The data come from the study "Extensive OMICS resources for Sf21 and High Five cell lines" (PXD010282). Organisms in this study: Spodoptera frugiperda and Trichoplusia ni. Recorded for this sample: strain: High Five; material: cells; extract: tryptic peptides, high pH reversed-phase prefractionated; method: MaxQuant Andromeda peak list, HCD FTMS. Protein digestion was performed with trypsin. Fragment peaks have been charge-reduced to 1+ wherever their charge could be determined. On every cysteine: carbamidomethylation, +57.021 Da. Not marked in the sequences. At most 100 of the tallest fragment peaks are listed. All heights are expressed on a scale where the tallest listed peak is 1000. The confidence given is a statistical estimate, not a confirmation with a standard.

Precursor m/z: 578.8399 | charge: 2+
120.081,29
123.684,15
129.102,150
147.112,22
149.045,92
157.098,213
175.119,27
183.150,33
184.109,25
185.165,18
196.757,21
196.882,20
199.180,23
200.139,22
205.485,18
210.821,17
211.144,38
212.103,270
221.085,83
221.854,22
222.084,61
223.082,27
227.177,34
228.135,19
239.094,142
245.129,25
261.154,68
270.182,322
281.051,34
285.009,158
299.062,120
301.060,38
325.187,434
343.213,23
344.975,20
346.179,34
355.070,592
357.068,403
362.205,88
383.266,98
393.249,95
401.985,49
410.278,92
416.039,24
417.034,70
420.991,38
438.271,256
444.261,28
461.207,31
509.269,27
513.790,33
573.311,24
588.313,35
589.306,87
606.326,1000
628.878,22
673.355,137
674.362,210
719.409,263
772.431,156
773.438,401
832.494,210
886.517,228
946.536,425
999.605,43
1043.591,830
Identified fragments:
- 147.112: y1 +K
- 261.154: y2 +N
- 362.205: y3 +T
- 509.269: y4 +F
- 606.326: y5 +P
- 719.409: y6 +L
- 832.494: y7 +L
- 946.536: y8 +N
- 1043.591: y9 +P
- 211.144: b2 +IP
- 325.187: b3 +N
- 438.271: b4 +L
- 129.102: y1-H2O
- 588.313: y5-H2O
- 589.306: y5-NH3
- 513.790: y9-NH3^2+
- 183.150: a2
- 410.278: a4
- 184.109: internal PN-CO
- 199.180: internal LL-CO
- 200.139: internal NL-CO
- 212.103: internal PN
- 227.177: internal LL
- 228.135: internal NL
- 245.129: internal PF
- 120.081: immonium F
Interpretation: IPNLLPFTNK, 99%
PTMs: none
Precursor mass error: +0.0 ppm
Organism: Trichoplusia ni